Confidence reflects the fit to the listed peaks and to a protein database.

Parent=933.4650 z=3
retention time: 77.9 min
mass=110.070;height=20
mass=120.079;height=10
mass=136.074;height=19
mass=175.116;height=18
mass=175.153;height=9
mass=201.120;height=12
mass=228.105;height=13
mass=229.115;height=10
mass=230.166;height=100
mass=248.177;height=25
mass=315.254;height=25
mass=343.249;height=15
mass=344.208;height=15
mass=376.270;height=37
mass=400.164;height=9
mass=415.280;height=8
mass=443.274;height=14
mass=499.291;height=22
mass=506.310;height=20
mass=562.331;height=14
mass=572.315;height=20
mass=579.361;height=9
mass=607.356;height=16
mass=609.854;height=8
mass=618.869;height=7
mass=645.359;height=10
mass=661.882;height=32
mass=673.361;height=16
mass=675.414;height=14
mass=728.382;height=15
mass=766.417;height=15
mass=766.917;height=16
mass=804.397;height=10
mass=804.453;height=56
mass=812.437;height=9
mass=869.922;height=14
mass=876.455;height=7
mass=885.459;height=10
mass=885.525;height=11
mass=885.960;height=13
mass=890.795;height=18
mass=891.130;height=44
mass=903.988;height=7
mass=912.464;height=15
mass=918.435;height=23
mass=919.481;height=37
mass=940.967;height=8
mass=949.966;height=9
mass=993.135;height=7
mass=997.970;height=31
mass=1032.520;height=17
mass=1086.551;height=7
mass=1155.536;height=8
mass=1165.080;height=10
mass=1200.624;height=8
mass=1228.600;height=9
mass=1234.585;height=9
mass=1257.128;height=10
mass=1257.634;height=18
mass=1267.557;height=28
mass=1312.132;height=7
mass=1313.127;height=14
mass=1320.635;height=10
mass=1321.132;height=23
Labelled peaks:
230.166: tag ion
804.453: y5
919.481: y6
376.270: y1
997.970: b15++
1267.557: b9
918.435: b6
572.315: b3
136.074: Imm-Y
766.917: y11++ M+1
673.361: b4
344.208: b1
766.417: y11++
562.331: y3
675.414: y4
443.274: b2
804.397: b5
645.359: y9++
415.280: a2
Sequence: (tmt)-NVETMNYADIERTIN(deam)ELGEK(tmt), very high
PTMs: a TMT 6/10/11-plex tag on the N-terminus, deamidation on N15 and a TMT 6/10/11-plex tag on K20 | Explained intensity: 44% | Cleavages seen: 13 of 19 | Protein match: Dihydrolipoyllysine-residue succinyltransferase component of 2-oxoglutarate dehydrogenase complex, mitochondrial (Dlst, Q9D2G2) | Location: 335-354 | Measured neutral mass: 2797.373 Da | Stretches of unproven order: Y7-D9, I10-E11, R12-I14, G18-E19

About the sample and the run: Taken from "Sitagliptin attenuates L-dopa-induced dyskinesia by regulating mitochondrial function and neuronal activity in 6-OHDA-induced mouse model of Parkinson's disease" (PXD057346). organism=Mus musculus. Sample conditions: run type: fraction series; material: striatum; mixed conditions: vehicle + L-dopa and sitagliptin + L-dopa; fraction: fraction 07. For digestion, trypsin was used. Mass spectrometer: Orbitrap Exploris 240. Fragmentation method: HCD.